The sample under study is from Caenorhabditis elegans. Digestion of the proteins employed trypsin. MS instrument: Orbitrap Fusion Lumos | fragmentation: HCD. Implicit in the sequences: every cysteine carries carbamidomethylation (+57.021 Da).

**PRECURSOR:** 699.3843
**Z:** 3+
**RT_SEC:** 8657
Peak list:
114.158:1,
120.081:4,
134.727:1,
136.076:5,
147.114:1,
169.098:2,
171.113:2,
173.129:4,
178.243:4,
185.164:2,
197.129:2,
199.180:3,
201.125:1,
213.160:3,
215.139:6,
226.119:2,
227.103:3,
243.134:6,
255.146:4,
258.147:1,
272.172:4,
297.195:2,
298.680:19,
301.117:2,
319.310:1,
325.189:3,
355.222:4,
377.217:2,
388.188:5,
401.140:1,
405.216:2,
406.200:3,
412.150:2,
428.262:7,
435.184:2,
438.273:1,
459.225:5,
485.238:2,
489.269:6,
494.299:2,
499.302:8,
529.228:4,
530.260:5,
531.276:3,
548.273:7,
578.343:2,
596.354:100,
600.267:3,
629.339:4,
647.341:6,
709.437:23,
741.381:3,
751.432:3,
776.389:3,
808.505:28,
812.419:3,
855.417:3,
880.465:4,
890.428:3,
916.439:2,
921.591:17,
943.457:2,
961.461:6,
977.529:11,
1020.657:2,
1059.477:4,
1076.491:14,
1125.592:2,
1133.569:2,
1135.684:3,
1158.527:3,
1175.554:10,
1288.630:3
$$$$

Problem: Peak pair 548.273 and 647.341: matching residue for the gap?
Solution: The gap amounts to 99.068; the matching residue is valine (V) at residue mass 99.068.

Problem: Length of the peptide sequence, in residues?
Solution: It contains 20 residues.

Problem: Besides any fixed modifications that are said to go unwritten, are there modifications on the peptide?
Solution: None.

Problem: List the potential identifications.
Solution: ELYAAVENADVIVIPAGVPR
Estimated probability: 99%
Other candidates: none in contention

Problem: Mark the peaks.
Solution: 136.076 = Y immonium; 169.098 = internal-PA; 171.113 = internal-AV; 185.164 = internal-VI-CO; 197.129 = internal-VP; 213.160 = internal-VI; 215.139 = a2; 226.119 = internal-PAG; 243.134 = b2; 255.146 = y2-NH3; 272.172 = y2; 298.680 = y6^2; 301.117 = internal-NAD; 325.189 = internal-PAGV; 355.222 = y7^2; 388.188 = b3-H2O; 405.216 = internal-YAAV; 406.200 = b3; 428.262 = y4; 459.225 = b4-H2O; 499.302 = y5; 530.260 = b5-H2O; 548.273 = b5; 596.354 = y6; 647.341 = b6; 709.437 = y7; 776.389 = b7; 808.505 = y8; 890.428 = b8; 921.591 = y9; 943.457 = b9-H2O; 961.461 = b9; 1020.657 = y10; 1076.491 = b10; 1135.684 = y11; 1158.527 = b11-NH3; 1175.554 = b11

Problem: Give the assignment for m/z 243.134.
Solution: At m/z 243.134 the ion is b2, which denotes the first 2 residues (EL), charge 1+.